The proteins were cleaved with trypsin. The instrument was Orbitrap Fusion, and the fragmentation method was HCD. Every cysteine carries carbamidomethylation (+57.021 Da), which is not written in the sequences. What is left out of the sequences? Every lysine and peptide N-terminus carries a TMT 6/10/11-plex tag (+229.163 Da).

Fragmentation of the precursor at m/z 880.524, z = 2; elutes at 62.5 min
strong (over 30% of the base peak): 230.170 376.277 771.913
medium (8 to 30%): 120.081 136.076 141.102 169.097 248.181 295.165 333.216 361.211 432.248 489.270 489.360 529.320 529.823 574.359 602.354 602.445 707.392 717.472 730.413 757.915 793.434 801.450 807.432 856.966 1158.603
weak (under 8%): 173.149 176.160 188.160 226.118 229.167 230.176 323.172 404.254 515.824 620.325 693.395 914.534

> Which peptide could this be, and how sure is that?
MAGLQALEDIIK [secure]

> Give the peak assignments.
376.277 (y1), 489.360 (y2), 602.445 (y3), 717.472 (y4), 515.824 (y7++), 361.211 (b1), 432.248 (b2), 489.270 (b3), 602.354 (b4), 730.413 (b5), 801.450 (b6), 914.534 (b7), 1158.603 (b9), 333.216 (a1), 404.254 (a2), 574.359 (a4), 230.170 (cleaved tag)

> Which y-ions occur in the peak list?
y1, y2, y3, y4 and y7.

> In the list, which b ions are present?
b1, b2, b3, b4, b5, b6, b7 and b9.